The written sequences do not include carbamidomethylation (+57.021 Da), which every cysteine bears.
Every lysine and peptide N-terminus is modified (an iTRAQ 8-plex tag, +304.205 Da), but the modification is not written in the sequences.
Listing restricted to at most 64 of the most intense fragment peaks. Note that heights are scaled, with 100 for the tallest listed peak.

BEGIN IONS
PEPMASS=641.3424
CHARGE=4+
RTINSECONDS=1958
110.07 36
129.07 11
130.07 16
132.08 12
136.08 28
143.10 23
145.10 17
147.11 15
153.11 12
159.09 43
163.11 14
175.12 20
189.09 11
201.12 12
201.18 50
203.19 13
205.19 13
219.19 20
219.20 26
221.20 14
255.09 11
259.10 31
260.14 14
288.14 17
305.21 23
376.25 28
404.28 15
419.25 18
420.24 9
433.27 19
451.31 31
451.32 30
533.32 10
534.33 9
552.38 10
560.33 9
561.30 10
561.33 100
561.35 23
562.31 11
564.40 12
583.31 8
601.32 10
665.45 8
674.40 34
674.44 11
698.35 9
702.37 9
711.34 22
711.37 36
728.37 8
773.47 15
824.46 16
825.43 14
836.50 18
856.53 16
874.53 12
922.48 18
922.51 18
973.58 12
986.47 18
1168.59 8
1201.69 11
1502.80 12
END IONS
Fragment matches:
451.32,y1+
564.40,y2+
665.45,y3+
836.50,y5+
973.58,y6+
1201.69,y8+
702.37,y10++
1502.80,y11+
376.25,b1+
433.27,b2+
561.33,b3+
773.47,b5+
874.53,b6+
856.53,b6-H2O+
110.07,H immonium
159.09,W immonium
305.21,cleaved tag
First choice: AGQIVTWVSDPMHGNTIK
Probability: 99%
PTMs: only the fixed ones
Chemical formula: C100[13C]14H184N30[15N]2O32S
Calculated monoisotopic mass: 2561.3886 Da
Precursor error: -18.7 ppm
Bond coverage: 13 of 17
Precursor neutral mass: 2561.340 Da

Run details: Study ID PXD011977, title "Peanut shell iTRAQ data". Taxon: Arachis hypogaea. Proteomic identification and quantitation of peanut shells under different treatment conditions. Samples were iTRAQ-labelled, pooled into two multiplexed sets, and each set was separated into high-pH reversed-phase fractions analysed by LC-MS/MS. Conditions of this sample: run type: fraction series; material: shell; extract: high-pH reversed-phase peptide fraction; itraq channels: mixed treatment conditions. Peptides were produced with trypsin as the protease. Data acquired on TripleTOF 5600.